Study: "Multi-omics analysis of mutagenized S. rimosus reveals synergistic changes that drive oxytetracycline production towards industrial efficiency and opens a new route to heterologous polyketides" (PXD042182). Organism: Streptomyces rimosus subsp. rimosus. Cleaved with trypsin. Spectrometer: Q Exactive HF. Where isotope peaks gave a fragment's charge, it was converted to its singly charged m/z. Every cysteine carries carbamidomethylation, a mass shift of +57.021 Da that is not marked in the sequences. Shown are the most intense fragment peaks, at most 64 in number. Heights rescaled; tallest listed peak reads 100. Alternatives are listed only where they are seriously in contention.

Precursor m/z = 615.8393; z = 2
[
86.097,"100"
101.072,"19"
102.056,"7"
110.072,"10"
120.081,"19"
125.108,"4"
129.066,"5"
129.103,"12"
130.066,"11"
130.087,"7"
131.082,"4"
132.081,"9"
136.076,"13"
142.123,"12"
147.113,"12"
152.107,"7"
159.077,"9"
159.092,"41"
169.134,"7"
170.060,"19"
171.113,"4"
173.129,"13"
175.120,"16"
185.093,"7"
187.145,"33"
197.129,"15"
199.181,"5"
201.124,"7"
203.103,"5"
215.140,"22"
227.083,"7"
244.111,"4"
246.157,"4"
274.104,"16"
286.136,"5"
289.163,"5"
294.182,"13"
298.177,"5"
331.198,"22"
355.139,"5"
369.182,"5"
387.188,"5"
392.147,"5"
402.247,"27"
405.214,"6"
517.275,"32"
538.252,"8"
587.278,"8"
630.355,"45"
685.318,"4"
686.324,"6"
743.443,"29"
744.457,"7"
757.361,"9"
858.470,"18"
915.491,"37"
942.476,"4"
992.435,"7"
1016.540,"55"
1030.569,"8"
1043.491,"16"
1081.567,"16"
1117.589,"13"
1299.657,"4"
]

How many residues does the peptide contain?
A total of 11 residues.

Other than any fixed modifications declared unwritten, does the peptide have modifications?
No modification to report.

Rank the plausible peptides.
- LTTGDLIDLNR (0.99)

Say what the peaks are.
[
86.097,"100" imm. L/I
101.072,"19" unassigned
102.056,"7" unassigned
110.072,"10" unassigned
120.081,"19" unassigned
125.108,"4" unassigned
129.066,"5" unassigned
129.103,"12" unassigned
130.066,"11" unassigned
130.087,"7" unassigned
131.082,"4" int. TG-CO
132.081,"9" unassigned
136.076,"13" unassigned
142.123,"12" unassigned
147.113,"12" unassigned
152.107,"7" unassigned
159.077,"9" int. TG
159.092,"41" unassigned
169.134,"7" unassigned
170.060,"19" unassigned
171.113,"4" unassigned
173.129,"13" unassigned
175.120,"16" y1
185.093,"7" int. TT-H2O
187.145,"33" a2
197.129,"15" b2-H2O
199.181,"5" unassigned
201.124,"7" unassigned
203.103,"5" int. TT
215.140,"22" b2
227.083,"7" unassigned
244.111,"4" unassigned
246.157,"4" unassigned
274.104,"16" int. TGD
286.136,"5" unassigned
289.163,"5" y2
294.182,"13" unassigned
298.177,"5" b3-H2O
331.198,"22" unassigned
355.139,"5" unassigned
369.182,"5" unassigned
387.188,"5" int. TGDL
392.147,"5" unassigned
402.247,"27" y3
405.214,"6" unassigned
517.275,"32" y4
538.252,"8" unassigned
587.278,"8" unassigned
630.355,"45" y5
685.318,"4" unassigned
686.324,"6" unassigned
743.443,"29" y6
744.457,"7" unassigned
757.361,"9" unassigned
858.470,"18" y7
915.491,"37" y8
942.476,"4" unassigned
992.435,"7" unassigned
1016.540,"55" y9
1030.569,"8" unassigned
1043.491,"16" unassigned
1081.567,"16" unassigned
1117.589,"13" y10
1299.657,"4" unassigned
]

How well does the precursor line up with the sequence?
Against the calculated m/z of 615.8381, the error is +2.0 ppm.

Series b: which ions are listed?
b2.

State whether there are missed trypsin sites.
Count: 0.

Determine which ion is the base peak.
m/z 86.097 is assigned as imm. L/I, that is, the immonium ion of leucine or isoleucine.